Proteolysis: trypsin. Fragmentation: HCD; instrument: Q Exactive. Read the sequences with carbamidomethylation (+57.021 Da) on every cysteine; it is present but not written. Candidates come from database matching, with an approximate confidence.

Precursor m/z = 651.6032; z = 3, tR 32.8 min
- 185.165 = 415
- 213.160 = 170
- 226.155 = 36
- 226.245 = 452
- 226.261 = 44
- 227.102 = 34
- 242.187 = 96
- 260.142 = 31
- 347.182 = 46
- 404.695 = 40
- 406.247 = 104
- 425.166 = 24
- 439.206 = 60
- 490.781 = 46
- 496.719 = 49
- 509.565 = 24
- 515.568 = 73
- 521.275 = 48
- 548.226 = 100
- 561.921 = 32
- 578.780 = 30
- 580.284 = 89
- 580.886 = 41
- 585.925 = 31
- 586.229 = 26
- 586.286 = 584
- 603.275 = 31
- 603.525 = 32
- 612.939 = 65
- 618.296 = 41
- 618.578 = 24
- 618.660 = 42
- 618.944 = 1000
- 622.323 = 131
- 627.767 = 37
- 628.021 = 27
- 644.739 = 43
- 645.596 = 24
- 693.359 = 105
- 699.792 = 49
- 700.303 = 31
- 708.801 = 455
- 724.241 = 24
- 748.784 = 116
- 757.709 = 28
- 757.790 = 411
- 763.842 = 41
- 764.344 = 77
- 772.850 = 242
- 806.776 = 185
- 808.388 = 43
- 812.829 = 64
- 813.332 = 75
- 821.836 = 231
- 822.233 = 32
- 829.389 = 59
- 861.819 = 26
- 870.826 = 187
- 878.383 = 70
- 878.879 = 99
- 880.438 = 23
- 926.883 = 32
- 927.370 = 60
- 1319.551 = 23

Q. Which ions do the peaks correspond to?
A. 406.25 (y3), 521.28 (y4), 622.32 (y5), 693.36 (y6), 347.18 (y6²⁺), 808.39 (y7), 404.70 (y7²⁺), 806.78 (y13²⁺), 870.83 (y14²⁺), 580.89 (y14³⁺), 927.37 (y15²⁺), 618.58 (y15³⁺), 213.16 (b2), 439.21 (y8-H3PO4²⁺), 496.72 (y9-H3PO4²⁺), 644.74 (y11-H3PO4²⁺), 757.79 (y13-H3PO4²⁺), 821.84 (y14-H3PO4²⁺), 861.82 (y14-H2O²⁺), 878.38 (y15-H3PO4²⁺), 880.44 (b8-H3PO4), 185.17 (a2), 618.94 (p-H3PO4³⁺), 645.60 (p-H2O³⁺), 226.16 (internal KP), 227.10 (internal PE), 242.19 (internal LK), 260.14 (internal MK), 878.88 (y15-H3PO4²⁺ M+1)

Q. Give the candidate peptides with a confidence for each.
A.
1) VLKPES[Phospho]EDS[Phospho]DATDMKK - almost certain, 99%